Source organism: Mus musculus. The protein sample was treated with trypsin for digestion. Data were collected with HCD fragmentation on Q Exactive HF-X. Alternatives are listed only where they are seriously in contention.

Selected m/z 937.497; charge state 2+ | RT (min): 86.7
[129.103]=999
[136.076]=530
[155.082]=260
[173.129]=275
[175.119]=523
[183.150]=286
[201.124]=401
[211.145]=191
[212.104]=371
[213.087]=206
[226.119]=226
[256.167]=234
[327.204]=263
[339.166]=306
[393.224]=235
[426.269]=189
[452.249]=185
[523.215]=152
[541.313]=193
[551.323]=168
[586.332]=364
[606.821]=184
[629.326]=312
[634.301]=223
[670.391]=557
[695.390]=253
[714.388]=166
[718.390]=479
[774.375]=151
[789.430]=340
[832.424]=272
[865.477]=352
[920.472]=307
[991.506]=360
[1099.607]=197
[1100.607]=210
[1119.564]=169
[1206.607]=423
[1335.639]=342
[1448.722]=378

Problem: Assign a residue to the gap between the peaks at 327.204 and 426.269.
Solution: Subtraction gives 99.065, which matches the residue mass of valine (V) (99.068).

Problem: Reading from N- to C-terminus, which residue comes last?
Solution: That is arginine (R).

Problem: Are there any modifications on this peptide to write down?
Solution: No modification to report.

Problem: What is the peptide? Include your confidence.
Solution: LAAAVLESQAMAPLDAFR
Certainty: 0.99

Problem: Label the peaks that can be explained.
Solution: 175.119 = y1; 718.390 = y6; 1206.607 = y11; 1448.722 = y13; 991.506 = y9; 865.477 = b9-H2O; 1335.639 = y12; 789.430 = y7; 920.472 = y8; 327.204 = b4; 393.224 = y3; 256.167 = b3; 426.269 = b5; 1119.564 = y10

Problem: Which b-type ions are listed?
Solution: b3, b4 and b5.

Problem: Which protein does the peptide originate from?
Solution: PR domain zinc finger protein 14 (Prdm14, E9Q3T6), residues 54 to 71.